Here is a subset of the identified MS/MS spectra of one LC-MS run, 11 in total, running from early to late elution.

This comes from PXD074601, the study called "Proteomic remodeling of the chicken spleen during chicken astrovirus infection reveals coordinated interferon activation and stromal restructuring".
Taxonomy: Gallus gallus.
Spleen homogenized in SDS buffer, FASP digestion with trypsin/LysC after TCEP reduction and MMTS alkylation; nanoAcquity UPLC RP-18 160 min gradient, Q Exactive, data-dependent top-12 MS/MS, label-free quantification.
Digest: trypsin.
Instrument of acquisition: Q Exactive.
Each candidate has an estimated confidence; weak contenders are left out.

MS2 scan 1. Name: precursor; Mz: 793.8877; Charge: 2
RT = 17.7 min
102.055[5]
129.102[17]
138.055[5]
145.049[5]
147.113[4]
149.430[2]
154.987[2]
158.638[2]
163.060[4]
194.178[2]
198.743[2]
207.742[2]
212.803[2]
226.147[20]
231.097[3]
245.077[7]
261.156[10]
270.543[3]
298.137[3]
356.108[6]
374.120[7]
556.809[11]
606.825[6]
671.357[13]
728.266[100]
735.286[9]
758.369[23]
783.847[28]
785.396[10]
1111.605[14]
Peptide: EDETPKKPEAAENK isolated at M+1 (prob. 90%)
Backbone bonds with an ion: 6 of 13
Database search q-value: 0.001
Neutral mass: 1585.761 Da (M+1 peak)
Annotated peaks:
* 102.06 = a1
* 129.10 = y1-H2O
* 147.11 = y1
* 245.08 = b2
* 261.16 = y2
* 298.14 = internal-PEA
* 356.11 = b3-H2O
* 374.12 = b3
* 606.83 = y11^2+
* 671.36 = y12^2+
* 758.37 = y7
* 1111.61 = y10

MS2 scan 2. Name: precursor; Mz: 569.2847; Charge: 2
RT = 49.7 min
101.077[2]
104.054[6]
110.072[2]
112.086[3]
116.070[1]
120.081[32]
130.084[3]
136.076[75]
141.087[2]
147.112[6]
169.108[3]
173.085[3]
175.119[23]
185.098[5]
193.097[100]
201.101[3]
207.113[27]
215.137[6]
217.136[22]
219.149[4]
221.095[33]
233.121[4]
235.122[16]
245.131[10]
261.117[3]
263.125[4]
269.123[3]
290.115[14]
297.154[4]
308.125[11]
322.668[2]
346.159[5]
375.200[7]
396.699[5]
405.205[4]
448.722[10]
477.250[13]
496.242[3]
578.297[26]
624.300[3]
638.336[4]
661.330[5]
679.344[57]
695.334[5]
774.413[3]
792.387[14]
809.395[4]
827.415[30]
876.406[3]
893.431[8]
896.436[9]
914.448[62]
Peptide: MLTPAQYDAK (prob. 90%)
Mass error: +1.1 ppm
Backbone bonds with an ion: 6 of 9
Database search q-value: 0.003
Neutral mass: 1136.555 Da
Cleavage: one end was not made by the enzyme
Annotated peaks:
* 104.05 = imm(M)
* 136.08 = imm(Y)
* 147.11 = y1
* 217.14 = a2
* 245.13 = b2
* 297.15 = internal-PAQ
* 396.70 = y7^2+
* 496.24 = y4
* 624.30 = y5
* 695.33 = y6
* 792.39 = y7
* 876.41 = y8-NH3
* 893.43 = y8

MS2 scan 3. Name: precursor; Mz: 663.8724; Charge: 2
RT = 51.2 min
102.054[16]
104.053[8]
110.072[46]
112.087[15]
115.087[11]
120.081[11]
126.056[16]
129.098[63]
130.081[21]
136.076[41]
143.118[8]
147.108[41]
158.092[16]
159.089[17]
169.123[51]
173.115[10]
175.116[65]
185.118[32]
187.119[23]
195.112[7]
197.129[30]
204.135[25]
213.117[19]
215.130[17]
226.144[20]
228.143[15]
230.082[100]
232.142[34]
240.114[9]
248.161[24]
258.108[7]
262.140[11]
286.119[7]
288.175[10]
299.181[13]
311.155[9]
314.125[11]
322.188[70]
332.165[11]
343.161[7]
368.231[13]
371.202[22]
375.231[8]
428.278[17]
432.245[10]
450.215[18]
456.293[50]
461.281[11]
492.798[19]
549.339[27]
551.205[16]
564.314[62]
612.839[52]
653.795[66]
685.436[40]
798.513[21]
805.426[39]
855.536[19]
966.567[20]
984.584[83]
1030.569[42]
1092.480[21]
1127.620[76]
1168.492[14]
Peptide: VPPPKPAVTDFR isolated at M+3 (prob. 90%)
Backbone bonds with an ion: 6 of 11
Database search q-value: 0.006
Protein's organism: Gallus gallus
Neutral mass: 1325.730 Da (M+3 peak)
Annotated peaks:
* 112.09 = imm(R-NH3)
* 120.08 = imm(F)
* 158.09 = y1-NH3
* 175.12 = y1
* 197.13 = b2
* 322.19 = y2
* 564.31 = y10^2+
* 612.84 = y11^2+
* 805.43 = y7
* 1030.57 = y9
* 1127.62 = y10

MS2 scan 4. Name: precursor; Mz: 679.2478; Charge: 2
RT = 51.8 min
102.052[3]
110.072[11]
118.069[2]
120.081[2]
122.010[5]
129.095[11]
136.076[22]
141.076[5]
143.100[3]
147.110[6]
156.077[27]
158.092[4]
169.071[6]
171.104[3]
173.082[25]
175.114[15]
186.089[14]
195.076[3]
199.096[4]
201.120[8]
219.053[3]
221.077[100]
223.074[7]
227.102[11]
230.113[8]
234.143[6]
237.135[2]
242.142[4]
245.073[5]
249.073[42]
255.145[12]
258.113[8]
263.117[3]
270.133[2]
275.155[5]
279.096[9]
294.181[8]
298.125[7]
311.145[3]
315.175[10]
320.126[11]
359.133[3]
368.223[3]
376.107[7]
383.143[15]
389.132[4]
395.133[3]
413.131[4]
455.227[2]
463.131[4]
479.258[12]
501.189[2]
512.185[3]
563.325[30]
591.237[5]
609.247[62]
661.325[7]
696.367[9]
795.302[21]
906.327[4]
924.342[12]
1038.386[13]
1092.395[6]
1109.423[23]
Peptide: C(mmts)VANEDAPEC(mmts)SK (prob. 99%)
Mass error: -0.6 ppm
Backbone bonds with an ion: 8 of 11
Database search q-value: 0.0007
Protein's organism: Gallus gallus
Neutral mass: 1356.481 Da
Annotated peaks:
* 122.01 = a1
* 147.11 = y1
* 158.09 = internal-AN-CO
* 186.09 = internal-AN
* 221.08 = a2
* 227.10 = internal-PE
* 234.14 = y2
* 249.07 = b2
* 383.14 = y3
* 463.13 = internal-PEC(mmts)S
* 512.19 = y4
* 795.30 = y7
* 906.33 = y8-H2O
* 924.34 = y8
* 1038.39 = y9
* 1092.40 = y10-NH3
* 1109.42 = y10

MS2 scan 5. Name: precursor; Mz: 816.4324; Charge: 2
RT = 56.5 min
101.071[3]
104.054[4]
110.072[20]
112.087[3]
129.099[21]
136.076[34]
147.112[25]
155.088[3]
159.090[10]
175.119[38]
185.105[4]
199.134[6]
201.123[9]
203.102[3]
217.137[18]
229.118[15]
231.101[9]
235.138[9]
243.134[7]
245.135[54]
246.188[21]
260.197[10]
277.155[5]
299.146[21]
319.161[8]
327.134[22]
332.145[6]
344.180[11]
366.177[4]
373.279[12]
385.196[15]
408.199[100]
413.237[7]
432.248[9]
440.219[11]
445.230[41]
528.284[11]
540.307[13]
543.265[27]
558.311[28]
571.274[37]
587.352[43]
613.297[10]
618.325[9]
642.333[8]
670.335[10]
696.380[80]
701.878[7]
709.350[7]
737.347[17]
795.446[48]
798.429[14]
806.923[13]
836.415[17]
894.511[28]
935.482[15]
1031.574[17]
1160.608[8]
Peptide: EVLEEHVVPAPQQR isolated at M+1 (prob. 98%)
Backbone bonds with an ion: 8 of 13
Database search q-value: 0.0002
Protein's organism: Gallus gallus
Neutral mass: 1630.850 Da (M+1 peak)
Annotated peaks:
* 101.07 = imm(Q)
* 110.07 = imm(H)
* 112.09 = imm(R-NH3)
* 175.12 = y1
* 201.12 = a2
* 229.12 = b2
* 366.18 = internal-EHV
* 528.28 = y4
* 696.38 = y6
* 701.88 = y12^2+
* 709.35 = a6
* 737.35 = b6
* 795.45 = y7
* 806.92 = precursor-H2O^2+
* 836.42 = b7
* 894.51 = y8
* 935.48 = b8
* 1031.57 = y9
* 1160.61 = y10

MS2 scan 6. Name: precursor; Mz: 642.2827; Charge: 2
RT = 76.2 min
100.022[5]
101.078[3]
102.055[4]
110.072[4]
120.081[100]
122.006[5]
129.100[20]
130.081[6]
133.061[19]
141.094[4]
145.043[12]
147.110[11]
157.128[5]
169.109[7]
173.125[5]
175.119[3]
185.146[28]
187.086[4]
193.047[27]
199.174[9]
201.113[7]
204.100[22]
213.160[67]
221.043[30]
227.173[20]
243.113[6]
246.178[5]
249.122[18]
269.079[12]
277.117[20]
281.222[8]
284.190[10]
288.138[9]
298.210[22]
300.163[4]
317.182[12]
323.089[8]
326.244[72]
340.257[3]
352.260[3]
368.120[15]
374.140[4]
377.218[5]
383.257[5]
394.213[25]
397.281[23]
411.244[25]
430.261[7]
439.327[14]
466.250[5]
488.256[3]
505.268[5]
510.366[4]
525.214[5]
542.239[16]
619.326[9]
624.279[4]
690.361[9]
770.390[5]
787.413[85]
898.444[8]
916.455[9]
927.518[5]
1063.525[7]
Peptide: AC(mmts)FEPANQMVK (prob. 99%)
Mass error: +0.0 ppm
Backbone bonds with an ion: 8 of 10
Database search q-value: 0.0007
Neutral mass: 1282.551 Da
Cleavage: one end was not made by the enzyme
Annotated peaks:
* 102.06 = imm(E)
* 120.08 = imm(F)
* 147.11 = y1
* 193.05 = a2
* 221.04 = b2
* 246.18 = y2
* 377.22 = y3
* 394.21 = y7^2+
* 488.26 = y4-NH3
* 542.24 = internal-PANQM
* 619.33 = y5
* 690.36 = y6
* 770.39 = y7-NH3
* 787.41 = y7
* 898.44 = y8-H2O
* 916.46 = y8
* 1063.53 = y9

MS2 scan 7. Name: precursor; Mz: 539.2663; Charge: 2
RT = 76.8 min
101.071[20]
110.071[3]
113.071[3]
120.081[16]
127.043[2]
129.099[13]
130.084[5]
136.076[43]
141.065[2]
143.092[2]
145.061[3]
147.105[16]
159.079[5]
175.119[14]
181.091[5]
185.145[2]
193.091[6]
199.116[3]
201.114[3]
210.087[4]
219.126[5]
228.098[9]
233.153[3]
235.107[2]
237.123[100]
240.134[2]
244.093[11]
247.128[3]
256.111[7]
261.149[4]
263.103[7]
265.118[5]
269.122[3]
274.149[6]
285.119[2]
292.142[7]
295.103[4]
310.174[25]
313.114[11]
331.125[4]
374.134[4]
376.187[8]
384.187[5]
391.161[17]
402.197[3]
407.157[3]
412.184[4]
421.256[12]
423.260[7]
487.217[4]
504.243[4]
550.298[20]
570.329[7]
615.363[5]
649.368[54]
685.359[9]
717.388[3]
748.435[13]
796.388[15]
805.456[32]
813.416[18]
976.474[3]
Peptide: TYQDFLYK (prob. 99%)
Mass error: +0.2 ppm
Backbone bonds with an ion: 6 of 7
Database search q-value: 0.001
Protein's organism: Gallus gallus
Neutral mass: 1076.518 Da
Cleavage: one end was not made by the enzyme
Annotated peaks:
* 101.07 = imm(Q)
* 120.08 = imm(F)
* 136.08 = imm(Y)
* 237.12 = a2
* 265.12 = b2
* 310.17 = y2
* 376.19 = internal-DFL
* 391.16 = internal-QDF
* 407.16 = internal-YQD
* 423.26 = y3
* 504.24 = internal-QDFL
* 570.33 = y4
* 685.36 = y5
* 796.39 = y6-NH3
* 813.42 = y6
* 976.47 = y7

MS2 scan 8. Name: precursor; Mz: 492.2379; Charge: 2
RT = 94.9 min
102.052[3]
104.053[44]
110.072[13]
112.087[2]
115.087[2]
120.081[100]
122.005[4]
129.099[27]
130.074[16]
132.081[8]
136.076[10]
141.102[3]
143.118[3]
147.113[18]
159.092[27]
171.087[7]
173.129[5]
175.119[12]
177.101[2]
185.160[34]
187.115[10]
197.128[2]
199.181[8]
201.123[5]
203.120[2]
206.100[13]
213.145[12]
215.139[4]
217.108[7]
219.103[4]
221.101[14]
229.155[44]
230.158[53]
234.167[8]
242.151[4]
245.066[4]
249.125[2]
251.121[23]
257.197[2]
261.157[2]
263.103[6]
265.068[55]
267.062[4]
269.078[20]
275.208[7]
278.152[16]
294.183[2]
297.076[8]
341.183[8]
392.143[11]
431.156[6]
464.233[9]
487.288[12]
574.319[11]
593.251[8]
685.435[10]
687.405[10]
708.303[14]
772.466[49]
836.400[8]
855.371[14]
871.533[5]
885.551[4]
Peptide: FC(mmts)LSPDKK (prob. 85%)
Mass error: -0.4 ppm
Backbone bonds with an ion: 6 of 7
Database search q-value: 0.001
Protein's organism: Gallus gallus
Neutral mass: 982.461 Da
Cleavage: one end was not made by the enzyme
Annotated peaks:
* 120.08 = imm(F)
* 147.11 = y1
* 257.20 = y2-H2O
* 269.08 = a2
* 275.21 = y2
* 297.08 = b2
* 341.18 = internal-PDK
* 392.14 = b3-H2O
* 487.29 = y4
* 574.32 = y5
* 687.41 = y6
* 836.40 = y7

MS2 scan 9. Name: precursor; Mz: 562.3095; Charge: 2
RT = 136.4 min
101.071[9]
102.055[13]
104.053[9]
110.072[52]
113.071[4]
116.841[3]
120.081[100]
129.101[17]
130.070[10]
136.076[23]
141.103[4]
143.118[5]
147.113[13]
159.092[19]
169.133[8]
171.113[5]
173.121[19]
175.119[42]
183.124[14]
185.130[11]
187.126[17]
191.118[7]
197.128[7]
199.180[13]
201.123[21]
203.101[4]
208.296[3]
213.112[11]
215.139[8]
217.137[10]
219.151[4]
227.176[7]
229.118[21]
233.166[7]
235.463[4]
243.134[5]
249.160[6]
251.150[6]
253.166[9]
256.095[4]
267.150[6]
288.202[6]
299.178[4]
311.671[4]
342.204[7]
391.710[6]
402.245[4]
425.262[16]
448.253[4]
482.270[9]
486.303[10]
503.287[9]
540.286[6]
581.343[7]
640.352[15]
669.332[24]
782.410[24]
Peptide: IDLLEDHLR (prob. 99%)
Mass error: +1.0 ppm
Backbone bonds with an ion: 7 of 8
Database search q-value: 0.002
Protein's organism: Gallus gallus
Neutral mass: 1122.604 Da
Cleavage: one end was not made by the enzyme
Annotated peaks:
* 102.06 = imm(E)
* 110.07 = imm(H)
* 175.12 = y1
* 201.12 = a2
* 229.12 = b2
* 288.20 = y2
* 342.20 = b3
* 391.71 = y6^2+
* 425.26 = y3
* 448.25 = y7^2+
* 540.29 = y4
* 669.33 = y5
* 782.41 = y6

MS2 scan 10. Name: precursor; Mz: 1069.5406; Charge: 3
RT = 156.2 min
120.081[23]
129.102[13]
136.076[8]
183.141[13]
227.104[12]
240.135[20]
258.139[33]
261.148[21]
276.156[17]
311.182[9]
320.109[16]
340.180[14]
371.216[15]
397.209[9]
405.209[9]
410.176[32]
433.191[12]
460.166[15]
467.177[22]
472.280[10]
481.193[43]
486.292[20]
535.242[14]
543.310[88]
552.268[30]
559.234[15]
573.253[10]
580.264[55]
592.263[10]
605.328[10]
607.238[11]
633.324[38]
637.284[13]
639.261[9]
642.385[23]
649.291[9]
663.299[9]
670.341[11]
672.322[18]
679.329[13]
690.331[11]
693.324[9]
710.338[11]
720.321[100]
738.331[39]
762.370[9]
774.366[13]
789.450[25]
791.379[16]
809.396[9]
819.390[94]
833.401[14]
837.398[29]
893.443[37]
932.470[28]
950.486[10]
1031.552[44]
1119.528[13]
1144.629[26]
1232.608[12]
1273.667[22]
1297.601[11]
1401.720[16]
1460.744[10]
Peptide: KEEVFPYPEISNEELQEINQFVGPIEK isolated at M+1 (prob. 95%)
Backbone bonds with an ion: 13 of 26
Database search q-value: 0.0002
Neutral mass: 3205.600 Da (M+1 peak)
Annotated peaks:
* 120.08 = imm(F)
* 129.10 = y1-H2O
* 136.08 = imm(Y)
* 240.14 = b2-H2O
* 276.16 = y2
* 397.21 = internal-GPIE
* 460.17 = internal-SNEE
* 486.29 = y4
* 543.31 = y5
* 605.33 = a5
* 633.32 = b5
* 642.39 = y6
* 789.45 = y7
* 837.40 = b14-H2O^2+
* 893.44 = b7
* 1031.55 = y9
* 1119.53 = b9
* 1144.63 = y10
* 1232.61 = b10
* 1273.67 = y11
* 1401.72 = y12

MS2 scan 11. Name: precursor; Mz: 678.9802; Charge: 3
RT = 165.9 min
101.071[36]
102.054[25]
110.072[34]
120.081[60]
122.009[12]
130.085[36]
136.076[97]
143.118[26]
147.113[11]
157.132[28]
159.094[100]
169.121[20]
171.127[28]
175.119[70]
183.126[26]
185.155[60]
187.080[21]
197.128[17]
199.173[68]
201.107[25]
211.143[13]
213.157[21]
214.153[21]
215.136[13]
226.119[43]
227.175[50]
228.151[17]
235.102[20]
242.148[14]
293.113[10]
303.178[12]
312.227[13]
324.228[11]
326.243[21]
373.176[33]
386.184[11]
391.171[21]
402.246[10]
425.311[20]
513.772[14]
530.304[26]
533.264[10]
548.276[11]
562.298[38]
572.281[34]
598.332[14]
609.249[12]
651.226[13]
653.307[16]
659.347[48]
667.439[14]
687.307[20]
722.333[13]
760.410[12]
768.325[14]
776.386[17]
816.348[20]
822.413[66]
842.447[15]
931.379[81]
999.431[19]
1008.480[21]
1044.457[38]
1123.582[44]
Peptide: LVPQFC(mmts)EYWYEQVQR isolated at M+1 (prob. 99%)
Backbone bonds with an ion: 8 of 14
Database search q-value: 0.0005
Neutral mass: 2033.919 Da (M+1 peak)
Annotated peaks:
* 101.07 = imm(Q)
* 102.05 = imm(E)
* 120.08 = imm(F)
* 136.08 = imm(Y)
* 159.09 = imm(W)
* 175.12 = y1
* 213.16 = b2
* 303.18 = y2
* 402.25 = y3
* 530.30 = y4
* 651.23 = internal-PQFC(mmts)E
* 659.35 = y5
* 822.41 = y6
* 1008.48 = y7